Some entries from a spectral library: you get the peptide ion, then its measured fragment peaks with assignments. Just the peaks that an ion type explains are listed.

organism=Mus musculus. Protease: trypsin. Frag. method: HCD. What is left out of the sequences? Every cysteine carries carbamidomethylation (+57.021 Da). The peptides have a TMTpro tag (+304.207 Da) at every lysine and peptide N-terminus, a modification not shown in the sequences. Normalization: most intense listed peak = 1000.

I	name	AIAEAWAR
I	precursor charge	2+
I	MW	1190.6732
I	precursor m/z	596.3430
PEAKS
  pico 157.109 intens. 40 <y(1)-18>
  pico 158.093 intens. 170 <y(1)-17>
  pico 159.092 intens. 708 <imm W>
  pico 175.120 intens. 854 <y(1)>
  pico 229.131 intens. 232 <y(2)-17>
  pico 246.157 intens. 85 <y(2)>
  pico 272.125 intens. 35 <AEA internal>
  pico 305.215 intens. 77 <intact tag>
  pico 314.172 intens. 28 <IAE internal>
  pico 348.258 intens. 86 <a(1)>
  pico 376.253 intens. 369 <b(1)>
  pico 385.209 intens. 28 <IAEA internal>
  pico 415.211 intens. 140 <y(3)-17>
  pico 432.238 intens. 72 <y(3)>
  pico 458.207 intens. 29 <AEAW internal>
  pico 461.344 intens. 37 <a(2)>
  pico 486.248 intens. 41 <y(4)-17>
  pico 489.338 intens. 271 <b(2)>
  pico 503.274 intens. 853 <y(4)>
  pico 560.375 intens. 252 <b(3)>
  pico 587.342 intens. 112 <p-18(2+)>
  pico 632.318 intens. 69 <y(5)>
  pico 661.424 intens. 74 <a(4)>
  pico 689.419 intens. 777 <b(4)>
  pico 703.355 intens. 238 <y(6)>
  pico 732.462 intens. 39 <a(5)>
  pico 760.456 intens. 1000 <b(5)>
  pico 816.440 intens. 347 <y(7)>
  pico 918.541 intens. 81 <a(6)>
  pico 946.537 intens. 222 <b(6)>
  pico 1017.579 intens. 175 <b(7)>
$$$$
Probability: 0.99

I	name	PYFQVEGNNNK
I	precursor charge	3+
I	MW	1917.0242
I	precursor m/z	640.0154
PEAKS
  pico 120.081 intens. 762 <imm F>
  pico 136.076 intens. 30 <imm Y>
  pico 172.072 intens. 36 <GN internal>
  pico 201.124 intens. 24 <VE-28 internal>
  pico 229.093 intens. 38 <NN internal>
  pico 229.118 intens. 62 <VE internal>
  pico 276.134 intens. 130 <FQ internal>
  pico 305.214 intens. 198 <intact tag>
  pico 451.321 intens. 332 <y(1)>
  pico 537.336 intens. 88 <a(2)>
  pico 548.338 intens. 60 <y(2)-17>
  pico 565.331 intens. 984 <b(2)>
  pico 565.365 intens. 212 <y(2)>
  pico 662.380 intens. 58 <y(3)-17>
  pico 679.407 intens. 164 <y(3)>
  pico 684.405 intens. 120 <a(3)>
  pico 712.400 intens. 480 <b(3)>
  pico 776.423 intens. 56 <y(4)-17>
  pico 793.450 intens. 76 <y(4)>
  pico 812.463 intens. 81 <a(4)>
  pico 833.444 intens. 187 <y(5)-17>
  pico 840.458 intens. 1000 <b(4)>
  pico 850.471 intens. 224 <y(5)>
  pico 911.533 intens. 40 <a(5)>
  pico 939.527 intens. 267 <b(5)>
  pico 961.500 intens. 44 <y(6)-18>
  pico 962.487 intens. 175 <y(6)-17>
  pico 979.513 intens. 133 <y(6)>
  pico 1061.557 intens. 49 <y(7)-17>
  pico 1068.569 intens. 185 <b(6)>
  pico 1078.583 intens. 39 <y(7)>
  pico 1125.590 intens. 51 <b(7)>
  pico 1239.634 intens. 24 <b(8)>
$$$$
Probability: 0.99

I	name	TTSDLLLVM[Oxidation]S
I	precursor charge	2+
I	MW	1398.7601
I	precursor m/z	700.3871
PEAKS
  pico 189.087 intens. 123 <y(2)-64>
  pico 213.160 intens. 17 <LV internal>
  pico 235.075 intens. 125 <y(2)-18>
  pico 247.111 intens. 120 <VM[Oxidation] internal>
  pico 253.085 intens. 344 <y(2)>
  pico 288.156 intens. 19 <y(3)-64>
  pico 334.143 intens. 40 <y(3)-18>
  pico 352.154 intens. 121 <y(3)>
  pico 360.196 intens. 54 <LVM[Oxidation] internal>
  pico 406.263 intens. 32 <b(1)>
  pico 465.239 intens. 18 <y(4)>
  pico 507.312 intens. 22 <b(2)>
  pico 594.342 intens. 30 <b(3)>
  pico 709.369 intens. 627 <b(4)>
  pico 794.459 intens. 43 <a(5)>
  pico 804.447 intens. 26 <b(5)-18>
  pico 822.453 intens. 1000 <b(5)>
  pico 907.543 intens. 68 <a(6)>
  pico 935.538 intens. 993 <b(6)>
  pico 1020.629 intens. 40 <a(7)>
  pico 1048.622 intens. 435 <b(7)>
  pico 1147.690 intens. 101 <b(8)>
$$$$
Probability: 0.99

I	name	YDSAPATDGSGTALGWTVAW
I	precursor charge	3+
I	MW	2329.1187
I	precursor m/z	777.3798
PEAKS
  pico 141.103 intens. 52 <AP-28 internal>
  pico 159.092 intens. 254 <imm W>
  pico 169.098 intens. 62 <AP internal>
  pico 173.129 intens. 42 <TV-28 internal>
  pico 187.087 intens. 22 <y(1)-18>
  pico 201.124 intens. 34 <TV internal>
  pico 205.098 intens. 316 <y(1)>
  pico 216.114 intens. 19 <GW-28 internal>
  pico 244.109 intens. 32 <GW internal>
  pico 252.135 intens. 42 <PAT-18 internal>
  pico 270.146 intens. 48 <PAT internal>
  pico 272.161 intens. 20 <TVA internal>
  pico 276.135 intens. 226 <y(2)>
  pico 327.146 intens. 44 <GWT-18 internal>
  pico 345.157 intens. 27 <GWT internal>
  pico 385.173 intens. 85 <PATD internal>
  pico 442.195 intens. 29 <PATDG internal>
  pico 468.280 intens. 48 <b(1)>
  pico 583.308 intens. 116 <b(2)>
  pico 652.328 intens. 59 <b(3)-18>
  pico 670.339 intens. 198 <b(3)>
  pico 713.382 intens. 124 <a(4)>
  pico 723.367 intens. 101 <b(4)-18>
  pico 741.375 intens. 1000 <b(4)>
  pico 838.430 intens. 24 <b(5)>
  pico 881.473 intens. 23 <a(6)>
  pico 909.467 intens. 220 <b(6)>
  pico 992.505 intens. 27 <b(7)-18>
  pico 1010.515 intens. 77 <b(7)>
  pico 1125.543 intens. 99 <b(8)>
  pico 1182.564 intens. 38 <b(9)>
  pico 1269.599 intens. 34 <b(10)>
  pico 1498.706 intens. 24 <b(13)>
$$$$
Probability: 0.99

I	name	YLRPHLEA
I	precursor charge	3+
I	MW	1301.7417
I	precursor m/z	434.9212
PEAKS
  pico 136.076 intens. 26 <imm Y>
  pico 201.087 intens. 276 <y(2)-18>
  pico 207.124 intens. 31 <PH-28 internal>
  pico 215.139 intens. 49 <LE-28 internal>
  pico 219.098 intens. 14 <y(2)>
  pico 235.119 intens. 37 <PH internal>
  pico 243.134 intens. 52 <LE internal>
  pico 305.215 intens. 21 <intact tag>
  pico 369.235 intens. 67 <b(3)(2+)>
  pico 417.761 intens. 43 <b(4)(2+)>
  pico 468.279 intens. 44 <b(1)>
  pico 477.778 intens. 28 <b(5)-17(2+)>
  pico 486.291 intens. 1000 <b(5)(2+)>
  pico 542.833 intens. 108 <b(6)(2+)>
  pico 581.363 intens. 17 <b(2)>
  pico 607.355 intens. 53 <b(7)(2+)>
  pico 720.436 intens. 36 <b(3)-17>
  pico 737.462 intens. 14 <b(3)>
  pico 817.493 intens. 18 <b(4)-17>
  pico 835.472 intens. 12 <y(7)>
  pico 971.574 intens. 18 <b(5)>
$$$$
Probability: 0.99